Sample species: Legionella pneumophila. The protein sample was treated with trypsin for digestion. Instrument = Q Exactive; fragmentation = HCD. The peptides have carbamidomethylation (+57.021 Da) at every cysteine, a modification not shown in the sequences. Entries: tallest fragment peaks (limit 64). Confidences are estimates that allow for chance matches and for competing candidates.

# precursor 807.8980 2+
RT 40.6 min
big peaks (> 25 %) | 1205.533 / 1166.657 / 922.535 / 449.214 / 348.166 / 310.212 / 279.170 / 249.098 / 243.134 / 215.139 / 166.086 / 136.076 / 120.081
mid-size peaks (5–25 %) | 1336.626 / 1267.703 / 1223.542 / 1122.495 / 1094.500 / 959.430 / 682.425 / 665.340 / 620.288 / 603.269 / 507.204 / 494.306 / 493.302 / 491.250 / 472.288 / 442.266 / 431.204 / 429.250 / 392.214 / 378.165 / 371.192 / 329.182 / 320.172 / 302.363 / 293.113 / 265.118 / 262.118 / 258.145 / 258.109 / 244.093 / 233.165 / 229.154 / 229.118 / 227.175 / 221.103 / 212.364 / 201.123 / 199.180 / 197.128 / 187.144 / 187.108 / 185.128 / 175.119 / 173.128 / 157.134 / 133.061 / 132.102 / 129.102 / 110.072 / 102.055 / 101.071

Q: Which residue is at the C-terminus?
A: Phenylalanine, F.

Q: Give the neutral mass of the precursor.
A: 1613.781 Da, i.e. (m/z − 1.00728) × 2.

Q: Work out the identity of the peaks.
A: y1 +F (166.086), y2 +L (279.170), y4 +TL (493.302), b2 +IE (243.134), b3 +Q (371.192), b8 (959.430), b9 +Y (1122.495), b10 +T (1223.542), b11 +L (1336.626), b10-H2O (1205.533), b10-H2O++ (603.269), a2 (215.139), a9 (1094.500), imm Q (101.071), imm E (102.055), imm F (120.081), imm Y (136.076)

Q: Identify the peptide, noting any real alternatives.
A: {"IEQETDKDYTLLF": "99%"}

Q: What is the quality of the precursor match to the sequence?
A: By calculation the m/z is 807.8985, which means an error of -0.6 ppm.

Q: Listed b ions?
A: b2, b3, b8, b9, b10 and b11.

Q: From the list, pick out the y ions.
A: y1, y2 and y4.